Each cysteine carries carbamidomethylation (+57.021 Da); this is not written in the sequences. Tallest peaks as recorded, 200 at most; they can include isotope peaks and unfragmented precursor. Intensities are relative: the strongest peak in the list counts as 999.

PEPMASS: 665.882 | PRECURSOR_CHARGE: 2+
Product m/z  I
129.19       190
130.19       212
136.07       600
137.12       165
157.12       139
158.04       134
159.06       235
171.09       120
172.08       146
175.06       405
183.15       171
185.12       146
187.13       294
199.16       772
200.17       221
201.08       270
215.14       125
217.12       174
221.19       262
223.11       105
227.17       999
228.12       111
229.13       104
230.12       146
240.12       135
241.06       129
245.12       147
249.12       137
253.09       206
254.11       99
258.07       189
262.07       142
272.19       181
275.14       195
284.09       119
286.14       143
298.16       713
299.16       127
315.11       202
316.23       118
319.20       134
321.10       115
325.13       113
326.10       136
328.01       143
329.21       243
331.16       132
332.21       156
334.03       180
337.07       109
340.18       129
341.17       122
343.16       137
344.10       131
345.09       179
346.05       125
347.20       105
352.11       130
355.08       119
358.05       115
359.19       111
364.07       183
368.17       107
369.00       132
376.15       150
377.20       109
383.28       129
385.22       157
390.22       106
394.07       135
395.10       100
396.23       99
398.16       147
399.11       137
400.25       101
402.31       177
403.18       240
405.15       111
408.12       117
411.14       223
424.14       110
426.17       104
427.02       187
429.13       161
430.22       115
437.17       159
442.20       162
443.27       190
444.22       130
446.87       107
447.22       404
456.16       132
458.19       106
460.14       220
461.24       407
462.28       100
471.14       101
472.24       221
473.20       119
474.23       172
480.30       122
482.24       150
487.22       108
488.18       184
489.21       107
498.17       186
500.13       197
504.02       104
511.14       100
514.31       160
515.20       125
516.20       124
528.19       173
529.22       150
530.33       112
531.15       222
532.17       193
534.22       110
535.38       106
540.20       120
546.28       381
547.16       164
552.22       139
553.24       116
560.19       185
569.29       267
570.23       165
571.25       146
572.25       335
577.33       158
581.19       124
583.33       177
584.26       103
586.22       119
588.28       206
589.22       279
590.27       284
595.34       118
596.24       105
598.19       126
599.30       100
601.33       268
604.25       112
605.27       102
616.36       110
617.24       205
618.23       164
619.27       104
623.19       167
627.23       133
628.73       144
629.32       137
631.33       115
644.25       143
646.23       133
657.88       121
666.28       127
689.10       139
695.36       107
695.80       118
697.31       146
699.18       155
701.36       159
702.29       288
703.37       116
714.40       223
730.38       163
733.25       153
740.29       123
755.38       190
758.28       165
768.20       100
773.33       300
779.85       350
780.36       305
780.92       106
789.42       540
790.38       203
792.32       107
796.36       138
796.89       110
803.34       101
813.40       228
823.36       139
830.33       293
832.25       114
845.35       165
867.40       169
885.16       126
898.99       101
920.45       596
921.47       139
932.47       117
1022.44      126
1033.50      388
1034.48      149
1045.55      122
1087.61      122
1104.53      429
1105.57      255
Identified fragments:
| m/z | ion |
|---|---|
| 275.14 | y2 +QK |
| 461.24 | y3 +W |
| 589.22 | y4 +Q |
| 702.29 | y5 +L |
| 789.42 | y6 +S |
| 920.45 | y7 +M |
| 1033.50 | y8 +L |
| 1104.53 | y9 +A |
| 227.17 | b2 +LL |
| 298.16 | b3 +A |
| 629.32 | b6 +LMS |
| 572.25 | y4-NH3 |
| 199.16 | a2 |
| 383.28 | a4 |
| 159.06 | immonium W |
| 462.28 | y3 13C |
| 703.37 | y5 13C |
| 790.38 | y6 13C |
| 921.47 | y7 13C |
| 1034.48 | y8 13C |
| 1105.57 | y9 13C |
Suggested sequence: LLALMSLQWQK, probability 0.99
Modifications: none
Monoisotopic mass: 1329.7479 Da
Protein: Putative GAF sensor protein (Tery_3971, Q10XM8)
Neutral mass: 1329.749 Da
Order not fixed by the main ion series: Q10-K11

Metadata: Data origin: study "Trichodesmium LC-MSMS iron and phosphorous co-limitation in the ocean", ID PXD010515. Sample organism: Trichodesmium erythraeum IMS101. Conditions of this sample: strain: IMS101. The proteins were cleaved with trypsin. Instrument for these spectra: Orbitrap Fusion. Expect fragment mass errors of up to 0.5 m/z.